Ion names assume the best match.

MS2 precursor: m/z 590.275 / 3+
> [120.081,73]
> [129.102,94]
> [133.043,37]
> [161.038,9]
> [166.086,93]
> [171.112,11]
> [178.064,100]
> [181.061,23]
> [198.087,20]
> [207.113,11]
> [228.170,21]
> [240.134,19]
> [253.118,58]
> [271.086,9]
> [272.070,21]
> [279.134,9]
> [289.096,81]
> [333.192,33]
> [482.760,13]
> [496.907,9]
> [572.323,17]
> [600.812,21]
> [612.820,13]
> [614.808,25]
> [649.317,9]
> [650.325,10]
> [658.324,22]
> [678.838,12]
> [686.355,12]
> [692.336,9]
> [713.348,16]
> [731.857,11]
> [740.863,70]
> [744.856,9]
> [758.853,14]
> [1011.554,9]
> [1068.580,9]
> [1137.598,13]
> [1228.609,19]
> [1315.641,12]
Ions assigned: imm. F at 120.081, a1 at 133.043, y1 at 166.086, y2 at 253.118, b2-H2O at 271.086, b2-NH3 at 272.070, b2 at 289.096, b12^2 at 650.325, b13^2 at 678.838, y13^2 at 692.336, y14-H2O^2 at 731.857, y14^2 at 740.863, b14^2 at 758.853
Proposed sequence: C[Carbamidomethyl]QPTGGKARLTEGC[Carbamidomethyl]SF
Match confidence: probable
Other candidates: none found
Modified residues: carbamidomethylation on C1 and carbamidomethylation on C14; Chemical formula: C72H117N23O25S2; Matched intensity: 46%; Precursor neutral mass: 1767.803 Da; Stretches of unproven order: C1-Q2, T4-E12

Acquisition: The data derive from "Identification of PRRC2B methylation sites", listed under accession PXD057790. Derived from Homo sapiens. Experimental condition: strain: HEK 293T; extract: chymotrypsin digest. Proteolysis: chymotrypsin. For these measurements the instrument was Q Exactive and fragmentation was done by HCD.